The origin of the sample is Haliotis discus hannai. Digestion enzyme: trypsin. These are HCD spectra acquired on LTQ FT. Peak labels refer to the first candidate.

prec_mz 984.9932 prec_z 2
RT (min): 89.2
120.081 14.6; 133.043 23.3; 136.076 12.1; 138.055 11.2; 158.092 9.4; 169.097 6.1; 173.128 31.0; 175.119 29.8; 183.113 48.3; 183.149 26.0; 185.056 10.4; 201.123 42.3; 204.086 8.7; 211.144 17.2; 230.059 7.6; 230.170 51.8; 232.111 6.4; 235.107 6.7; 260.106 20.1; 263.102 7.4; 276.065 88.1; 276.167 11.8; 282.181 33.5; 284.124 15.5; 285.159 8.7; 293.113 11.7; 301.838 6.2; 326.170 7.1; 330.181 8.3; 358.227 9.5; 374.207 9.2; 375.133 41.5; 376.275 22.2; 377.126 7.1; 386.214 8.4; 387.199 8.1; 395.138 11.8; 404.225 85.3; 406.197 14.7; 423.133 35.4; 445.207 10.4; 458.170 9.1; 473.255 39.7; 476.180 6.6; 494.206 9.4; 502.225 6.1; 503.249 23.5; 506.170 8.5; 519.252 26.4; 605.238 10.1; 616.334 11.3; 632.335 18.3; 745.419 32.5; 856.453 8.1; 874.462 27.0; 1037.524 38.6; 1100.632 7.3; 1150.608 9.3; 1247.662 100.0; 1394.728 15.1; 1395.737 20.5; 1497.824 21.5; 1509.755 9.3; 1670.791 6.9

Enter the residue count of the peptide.
16 amino acid residues.

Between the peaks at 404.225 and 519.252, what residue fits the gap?
Gap: 115.027 | Match: aspartate (D) | Residue mass: 115.027

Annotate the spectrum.
175.119 (y1), 276.167 (y2), 404.225 (y3), 519.252 (y4), 632.335 (y5), 745.419 (y6), 874.462 (y7), 1037.524 (y8), 1150.608 (y9), 1247.662 (y10), 1394.728 (y11), 1509.755 (y12), 201.123 (b2), 158.092 (y1-NH3), 386.214 (y3-H2O), 387.199 (y3-NH3), 502.225 (y4-NH3), 856.453 (y7-H2O), 183.113 (b2-H2O), 282.181 (b3-H2O), 173.128 (a2), 183.149 (int PI-CO), 211.144 (int PI), 232.111 (int VC(cam)-CO), 235.107 (int DF-CO), 260.106 (int VC(cam)), 263.102 (int DF), 276.065 (int C(cam)D), 293.113 (int YE), 374.207 (int PIY), 375.133 (int VC(cam)D), 406.197 (int IYE), 423.133 (int C(cam)DF), 476.180 (int TVC(cam)D), 503.249 (int PIYE), 616.334 (int PIYEL), 120.081 (imm. F), 133.043 (imm. C(cam)), 136.076 (imm. Y), 1395.737 (y11 M+1)

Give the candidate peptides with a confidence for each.
#1 VTVC(cam)DFPIYELLDQTR - 0.99

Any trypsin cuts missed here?
No.

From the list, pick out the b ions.
b2.

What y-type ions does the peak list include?
y1, y2, y3, y4, y5, y6, y7, y8, y9, y10, y11 and y12.